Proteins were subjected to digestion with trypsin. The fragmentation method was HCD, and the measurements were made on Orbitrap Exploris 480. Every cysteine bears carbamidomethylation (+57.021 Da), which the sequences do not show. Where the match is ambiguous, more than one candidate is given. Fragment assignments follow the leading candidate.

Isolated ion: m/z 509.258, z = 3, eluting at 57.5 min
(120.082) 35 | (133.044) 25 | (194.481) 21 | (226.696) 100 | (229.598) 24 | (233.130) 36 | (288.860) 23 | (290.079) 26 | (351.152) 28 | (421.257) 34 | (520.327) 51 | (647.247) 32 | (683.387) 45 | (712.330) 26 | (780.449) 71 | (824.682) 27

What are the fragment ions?
| m/z | ion |
|---|---|
| 421.26 | y3 +FVR |
| 520.33 | y4 +V |
| 683.39 | y5 +Y |
| 780.45 | y6 +P |
| 290.08 | b2 +CE |
| 647.25 | b5 +DKN |
| 133.04 | a1 |
| 120.08 | imm(F) |

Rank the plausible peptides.
#1 CEDKNVPYVFVR, 90%

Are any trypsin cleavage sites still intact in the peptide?
Missed cleavage count: 1; located after K4.

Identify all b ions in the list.
b2 and b5.

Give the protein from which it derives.
NHP2-like protein 1 (SNU13, P55769), residues 73 to 84.